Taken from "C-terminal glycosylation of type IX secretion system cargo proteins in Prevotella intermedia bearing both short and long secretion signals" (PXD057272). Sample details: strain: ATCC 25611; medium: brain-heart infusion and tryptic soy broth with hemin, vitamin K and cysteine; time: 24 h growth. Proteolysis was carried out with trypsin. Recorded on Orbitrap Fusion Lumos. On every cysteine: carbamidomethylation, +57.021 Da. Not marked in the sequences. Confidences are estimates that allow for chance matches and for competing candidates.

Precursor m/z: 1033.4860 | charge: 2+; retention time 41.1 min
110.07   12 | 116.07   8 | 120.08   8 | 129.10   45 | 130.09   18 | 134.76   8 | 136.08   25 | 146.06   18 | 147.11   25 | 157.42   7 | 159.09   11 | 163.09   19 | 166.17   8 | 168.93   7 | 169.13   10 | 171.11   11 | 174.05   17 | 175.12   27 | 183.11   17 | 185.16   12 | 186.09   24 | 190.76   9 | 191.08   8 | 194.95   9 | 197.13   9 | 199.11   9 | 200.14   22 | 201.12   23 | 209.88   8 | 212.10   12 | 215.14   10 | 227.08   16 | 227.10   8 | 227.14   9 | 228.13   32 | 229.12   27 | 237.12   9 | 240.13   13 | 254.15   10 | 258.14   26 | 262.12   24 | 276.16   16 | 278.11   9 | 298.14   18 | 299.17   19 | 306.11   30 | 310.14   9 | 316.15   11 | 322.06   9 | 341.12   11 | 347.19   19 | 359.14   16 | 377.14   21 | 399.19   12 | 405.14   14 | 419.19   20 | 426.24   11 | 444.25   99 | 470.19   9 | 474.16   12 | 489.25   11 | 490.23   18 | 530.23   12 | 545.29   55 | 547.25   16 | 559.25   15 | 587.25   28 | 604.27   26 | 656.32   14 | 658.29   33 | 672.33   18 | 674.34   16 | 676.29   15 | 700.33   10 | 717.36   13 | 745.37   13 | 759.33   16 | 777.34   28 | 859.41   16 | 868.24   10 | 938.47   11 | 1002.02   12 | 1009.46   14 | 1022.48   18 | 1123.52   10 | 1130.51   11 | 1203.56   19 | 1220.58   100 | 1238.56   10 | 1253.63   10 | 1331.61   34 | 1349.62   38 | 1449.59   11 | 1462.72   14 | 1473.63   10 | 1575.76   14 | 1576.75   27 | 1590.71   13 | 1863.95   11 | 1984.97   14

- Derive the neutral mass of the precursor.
  In daltons, 2064.957, from (m/z − 1.00728) × 2.

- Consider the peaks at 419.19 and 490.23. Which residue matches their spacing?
  The gap comes to 71.04. The residue that fits is alanine (A), residue mass 71.04.

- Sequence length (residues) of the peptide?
  Peptide length = 18 residues.

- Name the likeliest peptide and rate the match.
  IDW[+3.9949]ANIEPTYNAETPAEK
How sure: probable

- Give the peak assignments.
  y1 147.11 | y2 276.16 | y3 347.19 | y4 444.25 | y5 545.29 | y6 674.34 | y7 745.37 | y8 859.41 | y9 1022.48 | y10 1123.52 | y11 1220.58 | y12 1349.62 | y13 1462.72 | y14 1576.75 | b2 229.12 | b3 419.19 | b4 490.23 | b5 604.27 | b6 717.36 | y1-H2O 129.10 | y1-NH3 130.09 | y2-H2O 258.14 | y4-H2O 426.24 | y6-H2O 656.32 | y11-NH3 1203.56 | y12-H2O 1331.61 | b5-NH3 587.25 | b6-NH3 700.33 | a2 201.12 | int PT-CO 171.11 | int AN 186.09 | int PT 199.11 | int NI-CO 200.14 | int EP 227.10 | int NI 228.13 | int W[+3.9949]A 262.12 | int YN 278.11 | int PAE 298.14 | int ANI 299.17 | int DW[+3.9949] 306.11 | int DW[+3.9949]A 377.14 | int AETP 399.19 | int W[+3.9949]ANI 489.25 | int PTYNA 547.25 | int PTYNAE 676.29 | immonium Y 136.08 | immonium W 159.09

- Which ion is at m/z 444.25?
  Peak m/z 444.25 -> y4: the last 4 residues (PAEK), charge 1+.

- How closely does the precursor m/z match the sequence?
  m/z calculated: 1033.4893. Resulting error: -3.2 ppm.

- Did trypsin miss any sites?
  The peptide contains none.

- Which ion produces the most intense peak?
  The m/z 1220.58 peak is y11, meaning the last 11 residues (PTYNAETPAEK), charge 1+.